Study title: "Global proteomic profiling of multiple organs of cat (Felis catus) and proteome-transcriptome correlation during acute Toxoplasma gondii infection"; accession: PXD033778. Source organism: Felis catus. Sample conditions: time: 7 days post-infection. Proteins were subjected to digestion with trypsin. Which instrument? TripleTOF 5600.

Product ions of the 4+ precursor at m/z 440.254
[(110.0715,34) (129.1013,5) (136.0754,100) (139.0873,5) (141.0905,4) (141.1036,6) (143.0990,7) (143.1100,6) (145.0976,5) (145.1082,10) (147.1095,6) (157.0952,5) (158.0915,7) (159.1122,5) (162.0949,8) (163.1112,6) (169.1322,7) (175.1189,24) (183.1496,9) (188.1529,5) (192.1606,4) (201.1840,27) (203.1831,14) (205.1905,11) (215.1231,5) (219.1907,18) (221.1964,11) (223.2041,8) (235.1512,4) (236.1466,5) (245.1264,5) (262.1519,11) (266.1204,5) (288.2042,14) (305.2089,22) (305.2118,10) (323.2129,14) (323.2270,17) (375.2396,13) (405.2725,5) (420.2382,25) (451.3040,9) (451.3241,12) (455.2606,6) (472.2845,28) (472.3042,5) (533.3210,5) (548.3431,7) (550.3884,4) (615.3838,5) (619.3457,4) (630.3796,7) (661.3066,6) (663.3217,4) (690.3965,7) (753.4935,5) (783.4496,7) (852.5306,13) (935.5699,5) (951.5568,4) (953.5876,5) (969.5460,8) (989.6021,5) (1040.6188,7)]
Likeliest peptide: (+304.21)-HQTLQGVAFPISR
Assignment confidence: 99%
Modified residues: an iTRAQ 8-plex tag on the N-terminus
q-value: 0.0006
Protein's organism: Felis catus
Precursor neutral mass: 1756.987 Da
Residues the ladder does not order: H1-G6
Annotation:
175.1189,y1+
262.1519,y2+
375.2396,y3+
472.2845,y4+
619.3457,y5+
690.3965,y6+
969.5460,b6+
158.0915,y1-NH3+
245.1264,y2-NH3+
455.2606,y4-NH3+
783.4496,b12-H2O++
110.0715,immonium H
305.2118,intact tag